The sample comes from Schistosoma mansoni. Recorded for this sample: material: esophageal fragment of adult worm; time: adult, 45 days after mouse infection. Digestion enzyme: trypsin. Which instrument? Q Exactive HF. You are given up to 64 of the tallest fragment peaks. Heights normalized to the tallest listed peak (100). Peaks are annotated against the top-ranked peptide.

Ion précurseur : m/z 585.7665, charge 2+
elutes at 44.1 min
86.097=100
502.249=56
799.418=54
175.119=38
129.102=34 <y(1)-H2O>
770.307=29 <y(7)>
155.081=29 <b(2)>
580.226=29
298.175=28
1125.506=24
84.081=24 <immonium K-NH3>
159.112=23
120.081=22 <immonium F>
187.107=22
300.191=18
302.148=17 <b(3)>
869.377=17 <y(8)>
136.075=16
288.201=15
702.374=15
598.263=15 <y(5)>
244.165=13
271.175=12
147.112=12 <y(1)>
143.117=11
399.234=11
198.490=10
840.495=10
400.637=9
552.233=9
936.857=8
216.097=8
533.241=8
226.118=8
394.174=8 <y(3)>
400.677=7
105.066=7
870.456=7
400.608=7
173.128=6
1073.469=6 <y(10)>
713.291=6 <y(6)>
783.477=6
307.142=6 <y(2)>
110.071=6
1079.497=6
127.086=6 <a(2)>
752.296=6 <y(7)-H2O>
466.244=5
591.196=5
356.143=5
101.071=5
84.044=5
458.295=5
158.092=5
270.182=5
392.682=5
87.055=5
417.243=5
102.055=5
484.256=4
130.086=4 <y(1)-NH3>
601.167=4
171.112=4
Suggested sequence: PGFVGDGFSC(cam)K
Chance of being right: 0.99
PTMs: carbamidomethylation on C10 | Chemical formula: C52H75N13O16S | Theoretical neutral mass: 1169.5175 Da | Precursor mass error: +0.8 ppm | Bonds covered: 9 of 10 | From protein: Hepatopoietin-A (A0A3Q0KP79) | Residues: 2034-2044 | Taxon: Schistosoma mansoni | Measured neutral mass: 1169.518 Da | Order taken from the database: G7-F8